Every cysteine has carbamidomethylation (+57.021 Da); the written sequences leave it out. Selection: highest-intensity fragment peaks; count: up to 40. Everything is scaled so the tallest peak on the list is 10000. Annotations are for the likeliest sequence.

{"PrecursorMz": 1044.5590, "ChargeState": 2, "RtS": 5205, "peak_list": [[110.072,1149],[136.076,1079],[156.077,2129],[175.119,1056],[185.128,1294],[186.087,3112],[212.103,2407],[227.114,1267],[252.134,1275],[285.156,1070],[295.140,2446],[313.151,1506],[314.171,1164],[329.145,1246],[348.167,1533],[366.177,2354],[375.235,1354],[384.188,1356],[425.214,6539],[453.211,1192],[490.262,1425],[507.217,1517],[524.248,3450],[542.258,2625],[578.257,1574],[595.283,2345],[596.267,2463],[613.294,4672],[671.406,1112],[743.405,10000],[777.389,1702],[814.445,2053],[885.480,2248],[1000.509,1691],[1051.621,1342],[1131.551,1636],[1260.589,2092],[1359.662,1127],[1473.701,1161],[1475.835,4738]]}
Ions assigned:
| m/z | ion |
|---|---|
| 156.08 | y1+ |
| 227.11 | y2+ |
| 425.21 | y4+ |
| 1475.84 | y15+ |
| 212.10 | b2+ |
| 313.15 | b3+ |
| 384.19 | b4+ |
| 542.26 | b6+ |
| 613.29 | b7+ |
| 295.14 | b3-H2O+ |
| 366.18 | b4-H2O+ |
| 453.21 | b5-H2O+ |
| 524.25 | b6-H2O+ |
| 595.28 | b7-H2O+ |
| 596.27 | b7-NH3+ |
| 285.16 | a3+ |
| 185.13 | internal-LA |
| 110.07 | Imm-H |
Top candidate: NPTASAAPLGTTLAVQAVPTAH
Confidence in the match: probable
Molecular formula: C91H150N26O30
Error: +1.1 ppm
Bonds covered: 8 of 21
Source protein: Activating transcription factor 7-interacting protein 1 (ATF7IP, Q6VMQ6)
Location: 858-879
Protein's organism: Homo sapiens
Observed mass: 2087.103 Da
Residues the ladder does not order: N1-P2, S5-A6, P8-V18, P19-T20

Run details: The sample derives from Homo sapiens. Sample conditions: strain: SH-SY5Y; material: cells; genotype: tetracycline-inducible TrkA expression, induced; treatment: NGF, unstimulated control (SILAC mix); method: Q Exactive, triple SILAC labelling; extract: whole proteome, fractionated; silac time points: 0, 24, 48 h; fraction: F1. Ions fragmented via HCD.